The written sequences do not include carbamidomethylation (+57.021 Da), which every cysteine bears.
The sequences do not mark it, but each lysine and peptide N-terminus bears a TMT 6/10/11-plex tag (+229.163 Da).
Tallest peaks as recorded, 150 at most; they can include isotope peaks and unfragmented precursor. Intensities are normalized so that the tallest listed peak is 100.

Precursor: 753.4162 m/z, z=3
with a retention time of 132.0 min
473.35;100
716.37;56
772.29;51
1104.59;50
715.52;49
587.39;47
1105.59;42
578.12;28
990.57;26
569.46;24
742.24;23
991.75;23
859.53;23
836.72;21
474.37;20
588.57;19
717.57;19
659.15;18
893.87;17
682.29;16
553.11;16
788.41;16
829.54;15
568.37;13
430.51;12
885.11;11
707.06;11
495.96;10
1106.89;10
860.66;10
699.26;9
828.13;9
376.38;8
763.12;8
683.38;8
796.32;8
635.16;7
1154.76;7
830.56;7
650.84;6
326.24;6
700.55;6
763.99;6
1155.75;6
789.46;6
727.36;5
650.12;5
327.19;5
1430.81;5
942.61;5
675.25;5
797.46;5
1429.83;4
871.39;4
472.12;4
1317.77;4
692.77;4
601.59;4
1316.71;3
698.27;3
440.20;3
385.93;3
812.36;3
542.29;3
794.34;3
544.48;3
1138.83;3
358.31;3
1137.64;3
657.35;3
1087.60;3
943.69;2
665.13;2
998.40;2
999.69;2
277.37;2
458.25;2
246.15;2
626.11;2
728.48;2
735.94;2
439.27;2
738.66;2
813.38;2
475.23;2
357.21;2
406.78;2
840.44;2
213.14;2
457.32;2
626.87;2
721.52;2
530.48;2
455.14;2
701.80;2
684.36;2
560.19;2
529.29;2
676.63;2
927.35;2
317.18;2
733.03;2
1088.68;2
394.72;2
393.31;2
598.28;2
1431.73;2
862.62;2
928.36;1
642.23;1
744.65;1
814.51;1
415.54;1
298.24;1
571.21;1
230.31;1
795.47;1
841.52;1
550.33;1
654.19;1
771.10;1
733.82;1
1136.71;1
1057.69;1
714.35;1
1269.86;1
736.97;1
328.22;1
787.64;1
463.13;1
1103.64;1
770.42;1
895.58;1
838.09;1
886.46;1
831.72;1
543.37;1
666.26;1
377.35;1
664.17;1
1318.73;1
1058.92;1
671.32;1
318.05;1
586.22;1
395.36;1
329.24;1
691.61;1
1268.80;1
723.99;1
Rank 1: QVMSLAMNPDLLENPK
P(correct): 99%
Monoisotopic mass: 2257.2216 Da
Matched intensity: 65%
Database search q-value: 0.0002
Measured neutral mass: 2257.227 Da
Order taken from the database: Q1-L5, P9-D10
Annotation:
* 376.38 = y1
* 377.35 = y1 isotope
* 430.51 = b6 2+
* 439.27 = b2-H2O
* 473.35 = y2
* 474.37 = y2 isotope
* 495.96 = b7 2+
* 553.11 = b8 2+
* 578.12 = y8 2+
* 587.39 = y3
* 588.57 = y3 isotope
* 657.35 = b4-H2O
* 659.15 = b10 2+
* 700.55 = y10 2+
* 715.52 = b11 2+
* 716.37 = y4
* 717.57 = y4 isotope
* 735.94 = y11 2+
* 772.29 = b12 2+
* 788.41 = b5
* 789.46 = b5 isotope
* 829.54 = y5
* 830.56 = y5 isotope
* 836.72 = b13 2+
* 859.53 = b6
* 860.66 = b6 isotope
* 893.87 = b14 2+
* 942.61 = y6
* 943.69 = y6 isotope
* 990.57 = b7
* 1087.60 = b8-NH3
* 1088.68 = b8-NH3 isotope
* 1104.59 = b8
* 1105.59 = b8 isotope
* 1137.64 = y8-NH3
* 1154.76 = y8
* 1155.75 = y8 isotope
* 1316.71 = b10
* 1429.83 = b11

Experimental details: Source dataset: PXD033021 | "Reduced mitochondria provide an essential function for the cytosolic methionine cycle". The material is from Paratrimastix pyriformis. Sample conditions: material: cells; tmt channels: differential centrifugation subcellular fractions (LOPIT). Proteins were digested with trypsin. Instrument: Orbitrap Fusion (fragmentation by CID). Fragment masses are of low resolution, good to about 0.5 m/z.